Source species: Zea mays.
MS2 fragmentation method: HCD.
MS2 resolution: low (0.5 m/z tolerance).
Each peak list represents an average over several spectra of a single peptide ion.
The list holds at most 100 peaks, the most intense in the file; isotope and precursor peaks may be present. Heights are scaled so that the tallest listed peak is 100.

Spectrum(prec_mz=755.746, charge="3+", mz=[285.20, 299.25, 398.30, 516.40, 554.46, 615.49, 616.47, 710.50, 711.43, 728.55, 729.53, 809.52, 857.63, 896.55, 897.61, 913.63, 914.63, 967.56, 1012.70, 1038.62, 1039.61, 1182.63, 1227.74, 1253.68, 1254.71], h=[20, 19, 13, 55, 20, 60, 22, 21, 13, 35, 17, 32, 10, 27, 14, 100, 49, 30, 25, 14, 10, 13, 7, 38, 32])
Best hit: KGDFVYVSAASGAVGQIVGQLAK
Probability: 0.99
Modified residues: none
Bond coverage: 10 of 22
Fragment assignments: y5+ = 516.40 | b11-H2O++ = 554.46 | y6+ = 615.49 | y6+ isotope = 616.47 | b6+ or y7-H2O+ = 710.50 | y7+ = 728.55 | y7+ isotope = 729.53 | b7+ = 809.52 | b8+ = 896.55 | b8+ isotope = 897.61 | y9+ = 913.63 | y9+ isotope = 914.63 | b9+ = 967.56 | y10+ = 1012.70 | b10+ = 1038.62 | b10+ isotope = 1039.61 | b12+ = 1182.63 | y13+ = 1227.74 | b13+ = 1253.68 | b13+ isotope = 1254.71